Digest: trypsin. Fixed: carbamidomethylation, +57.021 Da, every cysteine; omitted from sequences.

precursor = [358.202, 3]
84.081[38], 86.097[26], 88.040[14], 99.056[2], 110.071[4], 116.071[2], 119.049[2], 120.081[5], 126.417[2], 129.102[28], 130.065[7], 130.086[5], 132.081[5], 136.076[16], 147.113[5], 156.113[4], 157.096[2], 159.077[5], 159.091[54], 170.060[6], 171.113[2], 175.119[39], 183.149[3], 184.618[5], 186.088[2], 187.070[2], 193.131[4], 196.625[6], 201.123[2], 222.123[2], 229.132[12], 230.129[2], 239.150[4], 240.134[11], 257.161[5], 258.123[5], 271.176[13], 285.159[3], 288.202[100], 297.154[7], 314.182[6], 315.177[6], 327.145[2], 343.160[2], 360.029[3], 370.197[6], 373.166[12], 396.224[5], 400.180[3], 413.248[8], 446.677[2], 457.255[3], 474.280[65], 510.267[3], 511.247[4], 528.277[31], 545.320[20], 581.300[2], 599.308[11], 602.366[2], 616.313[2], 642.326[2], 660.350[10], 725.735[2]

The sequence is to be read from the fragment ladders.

The neutral mass is 1071.584 Da for the 3+ precursor at m/z 358.202.

y series | from C-terminus | start H2O + H+ (19.018):
y1 175.119: +156.101 = R
y2 288.202: +113.083 = L/I
y3 474.280: +186.078 = W
y4 545.320: +71.040 = A
y5 660.350: +115.030 = D
Remainder from the last y ion to MH+: 412.24 = a gap, left open

b series, reading in from the N-terminus, initial value a proton (1.007):
b2 257.161: +256.154 = tentatively K + Q, order unknown
b3 314.182: +57.021 = G
b4 413.248: +99.066 = V
b5 528.277: +115.029 = D
b6 599.308: +71.031 = A
Going from the last b ion to the whole peptide (MH+ minus water): 455.27 = a gap, left open

Combined: [256.154]GVDAWLR. These steps give only the mass of each gap. Mass does not tell L from I, so L stands for either.

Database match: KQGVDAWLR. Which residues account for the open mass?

256.154: KQ, 256.154 by calculation
The whole peptide comes to 1071.583 Da, against 1071.584 measured.

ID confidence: 0.99
Fragment assignments:
84.081  imm K-NH3
86.097  imm L/I
88.040  imm D
120.081  b(2)-H2O++
129.102  internal GV-CO
157.096  internal GV
159.077  internal DA-CO
159.091  imm W
175.119  y(1)+
186.088  internal QG
187.070  internal DA
229.132  y(3)-NH3++
230.129  internal AW-CO
239.150  b(2)-H2O+
240.134  b(2)-NH3+
257.161  b(2)+
258.123  internal AW
271.176  y(2)-NH3+
288.202  y(2)+
297.154  b(3)-NH3+
314.182  b(3)+
343.160  internal GVDA
396.224  b(4)-NH3+
400.180  internal QGVD
413.248  b(4)+
457.255  y(3)-NH3+
474.280  y(3)+
510.267  b(5)-H2O+
511.247  b(5)-NH3+
528.277  b(5)+
545.320  y(4)+
581.300  b(6)-H2O+
599.308  b(6)+
642.326  y(5)-H2O+
660.350  y(5)+